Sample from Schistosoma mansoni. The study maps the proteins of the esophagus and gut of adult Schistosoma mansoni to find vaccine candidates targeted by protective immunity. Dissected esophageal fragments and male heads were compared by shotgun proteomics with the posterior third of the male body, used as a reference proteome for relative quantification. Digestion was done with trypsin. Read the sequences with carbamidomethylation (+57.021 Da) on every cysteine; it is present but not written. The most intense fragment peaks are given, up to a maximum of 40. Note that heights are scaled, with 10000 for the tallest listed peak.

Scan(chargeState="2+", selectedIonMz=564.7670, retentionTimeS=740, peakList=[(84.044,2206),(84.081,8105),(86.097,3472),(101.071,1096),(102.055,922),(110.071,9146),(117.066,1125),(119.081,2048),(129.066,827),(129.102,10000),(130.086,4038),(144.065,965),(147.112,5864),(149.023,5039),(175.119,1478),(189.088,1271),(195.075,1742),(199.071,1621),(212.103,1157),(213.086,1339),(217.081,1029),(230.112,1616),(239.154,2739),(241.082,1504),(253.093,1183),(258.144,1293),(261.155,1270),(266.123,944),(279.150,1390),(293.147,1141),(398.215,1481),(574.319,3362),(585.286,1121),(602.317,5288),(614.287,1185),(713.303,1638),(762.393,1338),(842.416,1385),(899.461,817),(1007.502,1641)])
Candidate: QEGSLTDHNK
Certainty: 90%
Modifications: none; Elemental formula: C45H73N15O19; Monoisotopic mass: 1127.5207 Da; Precursor mass error: -1.1 ppm; Share of listed intensity explained: 57%; Backbone bonds with an ion: 4 of 9; Order not shown by the fragments: Q1-L5, T6-D7
Labelled peaks:
imm E-H2O	84.044
imm K-NH3	84.081
imm L/I	86.097
a1	101.071
imm E	102.055
imm H	110.071
y1-H2O	129.102
y1-NH3	130.086
y1	147.112
a2	230.112
b2-NH3	241.082
internal GSL	258.144
y2	261.155
y3	398.215
y5	614.287
b7-H2O	713.303